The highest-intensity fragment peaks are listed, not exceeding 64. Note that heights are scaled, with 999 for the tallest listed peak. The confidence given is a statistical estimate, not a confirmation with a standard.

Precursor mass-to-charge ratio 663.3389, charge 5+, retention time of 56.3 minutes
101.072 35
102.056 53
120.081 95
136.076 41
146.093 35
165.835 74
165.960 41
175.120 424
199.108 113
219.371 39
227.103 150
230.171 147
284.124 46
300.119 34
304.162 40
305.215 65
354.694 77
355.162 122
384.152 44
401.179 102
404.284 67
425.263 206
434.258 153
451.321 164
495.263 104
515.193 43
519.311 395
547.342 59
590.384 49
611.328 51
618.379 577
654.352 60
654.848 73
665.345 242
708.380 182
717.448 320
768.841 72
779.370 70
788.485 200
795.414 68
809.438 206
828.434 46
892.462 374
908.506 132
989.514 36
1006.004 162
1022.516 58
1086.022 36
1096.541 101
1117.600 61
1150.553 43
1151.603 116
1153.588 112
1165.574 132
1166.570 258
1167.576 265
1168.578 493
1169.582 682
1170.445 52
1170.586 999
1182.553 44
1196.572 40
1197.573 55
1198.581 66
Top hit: (+304.21)-VDVVAPEQC(+57.02)PEEGRLPDAGPPSPADHLR - high, 99%
Modified residues: a TMTpro tag on the N-terminus and carbamidomethylation on C9; Molecular formula: C136[13C]7H227N39[15N]2O47S; Calculated monoisotopic mass: 3311.6529 Da; Precursor mass error: +1.6 ppm; Share of listed intensity explained: 39%; Precursor neutral mass: 3311.658 Da
What each peak is: 101.072 immonium Q, 102.056 immonium E, 175.120 y1, 284.124 int. PDA, 305.215 intact tag, 354.694 y6(2+), 355.162 int. PEQ, 404.284 b1, 425.263 y3, 495.263 y9(2+), 515.193 int. PEQC(+57.02), 519.311 b2, 590.384 a3, 611.328 y5, 618.379 b3, 708.380 y6, 717.448 b4, 788.485 b5, 795.414 y7, 828.434 y16(2+), 892.462 y8, 989.514 y9, 1006.004 y19(2+), 1086.022 y20(2+)

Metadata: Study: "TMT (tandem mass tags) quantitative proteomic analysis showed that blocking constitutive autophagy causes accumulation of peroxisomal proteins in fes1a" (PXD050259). Taxonomy: Arabidopsis thaliana. Digestion: trypsin. Recorded with HCD fragmentation (instrument: Q Exactive HF).